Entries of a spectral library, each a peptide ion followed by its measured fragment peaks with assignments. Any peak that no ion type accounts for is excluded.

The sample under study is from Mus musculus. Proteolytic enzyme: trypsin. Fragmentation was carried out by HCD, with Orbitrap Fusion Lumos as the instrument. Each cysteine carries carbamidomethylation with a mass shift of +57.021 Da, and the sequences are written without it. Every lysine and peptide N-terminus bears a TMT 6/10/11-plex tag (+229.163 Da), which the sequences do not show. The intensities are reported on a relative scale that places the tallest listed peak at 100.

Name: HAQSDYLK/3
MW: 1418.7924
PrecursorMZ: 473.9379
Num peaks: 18
136.076 23 immonium Y
184.118 4 b1^2+
230.170 100 cleaved tag
283.666 10 b3^2+
318.177 3 b4-H2O^2+
339.234 5 a1
367.229 29 b1
375.690 4 b5-H2O^2+
376.182 3 b5-NH3^2+
376.276 85 y1
384.696 6 b5^2+
438.266 20 b2
489.360 27 y2
566.324 5 b3
652.423 11 y3
767.449 4 y4
768.383 18 b5
854.481 4 y5
Probability: 0.99

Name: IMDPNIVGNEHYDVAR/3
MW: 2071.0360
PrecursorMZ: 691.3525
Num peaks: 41
158.092 2 y1-NH3
175.119 10 y1
212.103 13 int(PN)
230.170 10 cleaved tag
246.156 3 y2
249.098 2 int(EH-H2O)
267.109 2 int(EH)
273.135 2 int(HY-CO)
301.129 2 int(HY)
315.259 6 a1
343.254 12 b1
345.224 21 y3
380.690 3 y6^2+
416.156 2 int(HYD)
438.174 4 int(GNEH)
460.252 9 y4
474.295 14 b2
530.744 2 y9^2+
589.322 100 b3
623.315 19 y5
686.374 14 b4
743.348 3 y6-NH3
760.373 21 y6
772.423 16 a5
800.417 94 b5
871.404 4 y7-H2O
885.506 11 a6
889.416 7 y7
913.501 16 b6
986.431 3 y8-NH3
1003.458 8 y8
1012.571 2 b7
1042.469 2 y9-H2O
1043.454 7 y9-NH3
1060.480 50 y9
1142.522 4 y10-NH3
1159.548 30 y10
1183.634 2 b9
1272.634 3 y11
1312.677 2 b10
1483.727 2 y13
Probability: 0.99

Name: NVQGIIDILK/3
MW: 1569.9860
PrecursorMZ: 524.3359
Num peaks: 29
143.118 7 int(GI-CO)
171.112 2 int(GI)
199.180 2 int(II-CO)
201.123 12 int(ID-CO)
227.176 2 int(II)
229.118 9 int(ID)
230.170 24 cleaved tag
342.202 2 int(IID)
344.213 17 b1
359.251 2 y1-NH3
376.276 75 y1
415.286 7 a2
443.282 22 b2
471.349 2 y2-H2O
489.360 73 y2
543.344 3 a3
571.340 30 b3
600.367 3 a4
602.444 20 y3
611.335 3 b4-NH3
628.361 100 b4
713.450 18 a5
717.471 30 y4
724.419 2 b5-NH3
741.446 35 b5
830.555 10 y5
831.558 10 y5 iso1
854.529 3 b6
969.555 24 b7
Probability: 0.99

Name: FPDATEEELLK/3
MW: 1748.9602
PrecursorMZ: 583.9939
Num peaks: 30
120.081 5 immonium F
203.103 2 int(TE-CO)
213.087 6 int(PD)
230.170 28 cleaved tag
231.097 6 int(TE)
241.082 14 int(EE-H2O)
259.092 14 int(EE)
349.244 7 a1
376.276 100 y1
377.238 31 b1
489.360 76 y2
589.318 54 b3
602.443 28 y3
632.359 3 a4
660.355 34 b4
713.474 4 y4-H2O
731.486 14 y4
733.408 6 a5
743.392 31 b5-H2O
761.402 28 b5
842.517 3 y5-H2O
860.528 7 y5
862.449 9 a6
872.434 3 b6-H2O
890.444 37 b6
989.567 3 y6
991.492 7 a7
1019.486 23 b7
1120.534 9 a8
1148.529 26 b8
Probability: 0.99

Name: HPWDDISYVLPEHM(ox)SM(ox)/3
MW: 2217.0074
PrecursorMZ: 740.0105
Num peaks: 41
136.076 36 immonium Y
159.092 5 immonium W
201.123 5 int(IS)
223.108 11 int(SY-CO)
230.170 31 cleaved tag
251.103 9 int(SY)
256.144 8 int(PW-CO)
267.109 6 int(EH)
284.139 8 int(PW)
285.102 7 int(HM(ox))
325.684 10 b3^2+
339.234 20 a1
350.171 5 int(SYV)
364.162 17 int(PEH)
367.229 100 b1
383.198 19 b4^2+
399.166 11 int(PWD)
431.706 5 b5-H2O^2+
440.711 84 b5^2+
473.181 21 y4-CH4SO
497.253 5 b6^2+
511.197 10 int(PEHM(ox))
514.194 25 int(PWDD)
531.764 43 b7-H2O^2+
537.180 14 y4
540.770 13 b7^2+
650.361 9 b3
699.277 47 y6-CH4SO
763.275 30 y6
765.388 17 b4
812.361 16 y7-CH4SO
876.359 8 y7
880.415 60 b5
911.429 5 y8-CH4SO
993.499 8 b6
1062.520 32 b7-H2O
1080.531 13 b7
1215.598 4 a8
1216.602 6 a8 iso1
1243.594 7 b8
1244.596 10 b8 iso1
Probability: 0.99